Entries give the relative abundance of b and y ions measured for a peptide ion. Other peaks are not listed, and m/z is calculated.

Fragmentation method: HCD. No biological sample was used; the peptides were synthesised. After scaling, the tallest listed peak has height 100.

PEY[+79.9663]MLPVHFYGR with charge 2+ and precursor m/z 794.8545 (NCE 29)
(175.119 5) = y1|(227.103 8) = b2|(232.140 5) = y2|(395.204 7) = y3|
(470.132 20) = b3|(542.272 10) = y4|(601.173 30) = b4|(679.331 15) = y5|
(681.807 11) = y10++|(714.257 33) = b5|(778.399 2) = y6|(811.310 2) = b6|
(875.452 100) = y7|(910.378 5) = b7|(988.536 16) = y8|(1047.437 6) = b8|
(1119.577 10) = y9|(1194.505 2) = b9|(1357.569 2) = b10|(1362.606 9) = y10|
(1414.590 2) = b11

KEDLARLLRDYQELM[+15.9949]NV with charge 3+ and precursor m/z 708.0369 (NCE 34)
(118.086 11) = y1|(232.129 21) = y2|(258.145 2) = b2|(373.172 4) = b3|
(379.165 8) = y3|(486.256 1) = b4|(548.335 4) = b9++|(605.849 29) = b10++|
(687.380 14) = b11++|(713.394 1) = b6|(751.410 14) = b12++|(815.931 100) = b13++|
(872.473 57) = b14++|(932.983 4) = y15++|(945.991 28) = b15++|(997.504 4) = y16++|
(1003.012 13) = b16++

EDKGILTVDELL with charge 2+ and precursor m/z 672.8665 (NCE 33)
(132.102 54) = y1|(245.077 100) = b2|(245.186 95) = y2|(486.256 28) = b9++|
(543.277 38) = b5|(656.361 45) = b6|(757.409 31) = b7|(856.477 22) = b8|
(971.504 57) = b9|(1100.547 98) = b10

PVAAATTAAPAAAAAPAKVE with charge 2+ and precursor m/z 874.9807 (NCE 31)
(148.060 3) = y1|(197.128 54) = b2|(247.129 2) = y2|(268.166 94) = b3|
(339.203 86) = b4|(375.224 17) = y3|(410.240 54) = b5|(446.261 3) = y4|
(511.287 18) = b6|(543.314 100) = y5|(612.335 10) = b7|(614.351 28) = y6|
(683.372 16) = b8|(685.388 15) = y7|(754.409 19) = b9|(756.425 10) = y8|
(827.462 7) = y9|(851.462 2) = b10|(898.499 3) = y10|(922.499 3) = b11|
(993.536 3) = b12|(995.552 81) = y11|(1064.573 2) = b13|(1066.589 38) = y12|
(1135.611 3) = b14|(1137.626 28) = y13|(1206.648 3) = b15|(1238.674 27) = y14|
(1339.722 30) = y15|(1410.759 18) = y16|(1481.796 9) = y17|(1552.833 10) = y18

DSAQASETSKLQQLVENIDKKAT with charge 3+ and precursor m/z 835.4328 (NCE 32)
(120.066 12) = y1|(191.103 15) = y2|(203.066 100) = b2|(274.103 55) = b3|
(319.198 70) = y3|(395.227 10) = y7++|(402.162 98) = b4|(447.293 98) = y4|
(459.748 12) = y8++|(473.199 80) = b5|(503.228 5) = b10++|(509.282 15) = y9++|
(559.770 5) = b11++|(560.231 12) = b6|(562.320 43) = y5|(565.824 8) = y10++|
(623.799 12) = b12++|(629.854 8) = y11++|(675.404 15) = y6|(687.828 22) = b13++|
(689.274 5) = b7|(693.883 5) = y12++|(750.425 2) = y13++|(789.446 35) = y7|
(790.321 2) = b8|(814.473 15) = y14++|(857.989 18) = y15++|(908.512 30) = y16++|
(918.489 48) = y8|(973.034 25) = y17++|(1005.448 2) = b10|(1016.550 92) = y18++|
(1017.557 85) = y9|(1052.068 98) = y19++|(1116.098 18) = y20++|(1118.532 10) = b11|
(1130.642 15) = y10|(1151.616 5) = y21++|(1157.598 5) = b21++|(1246.591 5) = b12|
(1258.700 8) = y11|(1386.759 5) = y12

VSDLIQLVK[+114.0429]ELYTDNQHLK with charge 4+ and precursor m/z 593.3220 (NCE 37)
(147.113 17) = y1|(187.108 26) = b2|(260.197 21) = y2|(302.135 35) = b3|
(397.256 29) = y3|(415.219 18) = b4|(428.220 5) = y7++|(509.751 8) = y8++|
(525.314 7) = y4|(528.303 12) = b5|(639.357 41) = y5|(656.361 9) = b6|
(751.884 29) = y11++|(754.384 45) = y6|(769.445 10) = b7|(801.418 24) = y12++|
(855.432 100) = y7|(857.960 7) = y13++|(978.531 8) = y15++|(1018.495 86) = y8|
(1131.579 50) = y9|(1260.622 45) = y10|(1502.760 16) = y11